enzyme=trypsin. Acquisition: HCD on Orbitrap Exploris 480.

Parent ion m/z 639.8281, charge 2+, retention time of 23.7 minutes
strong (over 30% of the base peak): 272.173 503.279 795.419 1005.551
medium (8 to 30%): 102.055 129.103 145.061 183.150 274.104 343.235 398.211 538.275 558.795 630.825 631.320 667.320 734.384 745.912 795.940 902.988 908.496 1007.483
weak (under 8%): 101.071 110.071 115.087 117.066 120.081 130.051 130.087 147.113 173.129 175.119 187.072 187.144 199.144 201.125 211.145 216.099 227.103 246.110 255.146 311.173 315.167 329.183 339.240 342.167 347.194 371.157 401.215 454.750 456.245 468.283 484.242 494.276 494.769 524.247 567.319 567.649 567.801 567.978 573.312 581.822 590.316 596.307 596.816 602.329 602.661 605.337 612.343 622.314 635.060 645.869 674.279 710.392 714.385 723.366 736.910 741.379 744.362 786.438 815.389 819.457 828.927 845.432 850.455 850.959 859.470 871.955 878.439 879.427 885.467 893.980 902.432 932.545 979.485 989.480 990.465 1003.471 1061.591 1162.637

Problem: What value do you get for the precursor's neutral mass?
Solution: It comes to 1277.642 Da, via (m/z − 1.00728) × 2.

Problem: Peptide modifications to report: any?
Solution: No.

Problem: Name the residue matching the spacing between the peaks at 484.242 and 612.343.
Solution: Measured gap 128.101 versus residue mass 128.095: a match to lysine (K).

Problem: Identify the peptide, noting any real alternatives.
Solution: SGEPIKEHEPR (prob. 99%)

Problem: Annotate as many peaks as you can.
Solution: {"175.119": "y1", "272.173": "y2", "401.215": "y3", "538.275": "y4", "667.320": "y5", "795.419": "y6", "398.211": "y6++", "908.496": "y7", "454.750": "y7++", "1005.551": "y8", "503.279": "y8++", "567.801": "y9++", "596.307": "y10++", "145.061": "b2", "274.104": "b3", "371.157": "b4", "484.242": "b5", "612.343": "b6", "741.379": "b7", "878.439": "b8", "1007.483": "b9", "255.146": "y2-NH3", "494.276": "y8-H2O++", "494.769": "y8-NH3++", "558.795": "y9-H2O++", "723.366": "b7-H2O", "989.480": "b9-H2O", "990.465": "b9-NH3", "117.066": "a2", "246.110": "a3", "456.245": "a5", "979.485": "a9", "630.825": "precursor-H2O++", "631.320": "precursor-NH3++", "183.150": "int PI-CO", "187.072": "int GE", "211.145": "int PI", "227.103": "int EP", "339.240": "int PIK", "468.283": "int EPIK", "524.247": "int KEHE", "734.384": "int PIKEHE", "102.055": "Imm-E", "110.071": "Imm-H"}